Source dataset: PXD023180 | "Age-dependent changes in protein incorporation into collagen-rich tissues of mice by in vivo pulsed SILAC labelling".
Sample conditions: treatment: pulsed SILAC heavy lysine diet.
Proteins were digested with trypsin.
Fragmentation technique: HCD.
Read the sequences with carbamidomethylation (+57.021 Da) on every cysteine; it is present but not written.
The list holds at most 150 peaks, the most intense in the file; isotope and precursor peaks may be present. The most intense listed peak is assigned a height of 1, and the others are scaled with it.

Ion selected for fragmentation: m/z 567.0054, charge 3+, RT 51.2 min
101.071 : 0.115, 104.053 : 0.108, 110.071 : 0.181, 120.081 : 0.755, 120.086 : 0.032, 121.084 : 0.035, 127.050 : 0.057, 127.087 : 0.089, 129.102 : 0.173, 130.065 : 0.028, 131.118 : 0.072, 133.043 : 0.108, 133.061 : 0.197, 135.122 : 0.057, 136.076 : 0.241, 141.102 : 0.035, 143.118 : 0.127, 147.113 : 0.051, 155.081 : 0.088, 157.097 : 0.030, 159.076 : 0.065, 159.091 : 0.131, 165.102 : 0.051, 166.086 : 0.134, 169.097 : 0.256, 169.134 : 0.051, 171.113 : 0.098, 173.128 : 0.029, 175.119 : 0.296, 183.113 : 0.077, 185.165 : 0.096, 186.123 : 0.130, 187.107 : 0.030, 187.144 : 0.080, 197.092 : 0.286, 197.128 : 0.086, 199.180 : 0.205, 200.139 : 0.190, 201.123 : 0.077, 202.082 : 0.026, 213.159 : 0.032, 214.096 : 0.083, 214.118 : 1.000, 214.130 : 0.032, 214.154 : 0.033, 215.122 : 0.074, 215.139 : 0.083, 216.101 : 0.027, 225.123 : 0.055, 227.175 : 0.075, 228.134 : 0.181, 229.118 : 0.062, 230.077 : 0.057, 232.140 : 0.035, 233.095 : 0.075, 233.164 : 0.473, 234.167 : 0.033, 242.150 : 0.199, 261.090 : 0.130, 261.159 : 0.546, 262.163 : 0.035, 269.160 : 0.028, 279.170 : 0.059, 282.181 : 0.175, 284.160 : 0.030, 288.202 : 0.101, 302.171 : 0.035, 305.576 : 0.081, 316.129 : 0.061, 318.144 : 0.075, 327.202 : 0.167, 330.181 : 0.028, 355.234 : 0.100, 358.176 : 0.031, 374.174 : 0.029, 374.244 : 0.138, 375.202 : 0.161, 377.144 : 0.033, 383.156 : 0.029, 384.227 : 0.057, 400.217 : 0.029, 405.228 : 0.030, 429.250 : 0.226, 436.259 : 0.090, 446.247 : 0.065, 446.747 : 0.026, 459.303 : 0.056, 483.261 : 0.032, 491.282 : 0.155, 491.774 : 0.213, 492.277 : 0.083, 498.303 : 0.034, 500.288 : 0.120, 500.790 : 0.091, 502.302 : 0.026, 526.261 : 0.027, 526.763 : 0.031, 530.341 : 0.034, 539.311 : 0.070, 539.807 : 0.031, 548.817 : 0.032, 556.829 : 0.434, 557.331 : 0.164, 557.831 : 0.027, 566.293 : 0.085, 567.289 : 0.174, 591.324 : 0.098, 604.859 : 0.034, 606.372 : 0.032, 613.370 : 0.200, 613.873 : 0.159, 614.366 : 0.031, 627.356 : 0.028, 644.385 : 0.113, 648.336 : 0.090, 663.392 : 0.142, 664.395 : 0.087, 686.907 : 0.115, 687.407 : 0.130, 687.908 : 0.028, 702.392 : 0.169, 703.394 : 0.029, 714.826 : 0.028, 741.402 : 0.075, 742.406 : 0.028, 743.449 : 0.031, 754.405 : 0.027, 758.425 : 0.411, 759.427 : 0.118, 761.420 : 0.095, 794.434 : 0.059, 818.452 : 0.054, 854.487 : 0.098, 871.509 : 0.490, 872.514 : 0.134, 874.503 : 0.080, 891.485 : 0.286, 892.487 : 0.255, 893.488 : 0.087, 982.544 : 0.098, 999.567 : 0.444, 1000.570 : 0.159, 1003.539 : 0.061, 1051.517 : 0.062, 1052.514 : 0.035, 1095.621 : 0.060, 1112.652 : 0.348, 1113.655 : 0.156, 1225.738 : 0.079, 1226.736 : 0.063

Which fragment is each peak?
175.119 → y1+
288.202 → y2+
530.341 → y4+
644.385 → y5+
758.425 → y6+
871.509 → y7+
436.259 → y7++
999.567 → y8+
500.288 → y8++
1112.652 → y9+
556.829 → y9++
1225.738 → y10+
613.370 → y10++
686.907 → y11++
743.449 → y12++
214.118 → b2+
327.202 → b3+
200.139 → y3-NH3++
627.356 → y5-NH3+
741.402 → y6-NH3+
854.487 → y7-NH3+
982.544 → y8-NH3+
491.774 → y8-NH3++
1095.621 → y9-NH3+
604.859 → y10-NH3++
197.092 → b2-NH3+
186.123 → a2+
199.180 → int. IL-CO
214.154 → int. LQ-CO
227.175 → int. IL
228.134 → int. NL
233.164 → int. LF-CO
242.150 → int. LQ
261.159 → int. LF
355.234 → int. ILQ
374.244 → int. LFI
375.202 → int. NLF
502.302 → int. FILQ
101.071 → imm(Q)
120.081 → imm(F)
121.084 → imm(F) isotope
215.122 → b2+ isotope
234.167 → int. LF-CO isotope
262.163 → int. LF isotope
492.277 → y8-NH3++ isotope
500.790 → y8++ isotope
557.331 → y9++ isotope
557.831 → y9++ 2nd isotope
613.873 → y10++ isotope
687.407 → y11++ isotope
687.908 → y11++ 2nd isotope
742.406 → y6-NH3+ isotope
759.427 → y6+ isotope
872.514 → y7+ isotope
1000.570 → y8+ isotope
1113.655 → y9+ isotope
1226.736 → y10+ isotope

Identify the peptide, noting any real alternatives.
- VNLFILQLNNNKIR - almost certain, 99%

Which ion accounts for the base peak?
m/z 214.118 is labelled b2+, which refers to the first 2 residues (VN), charge 1+.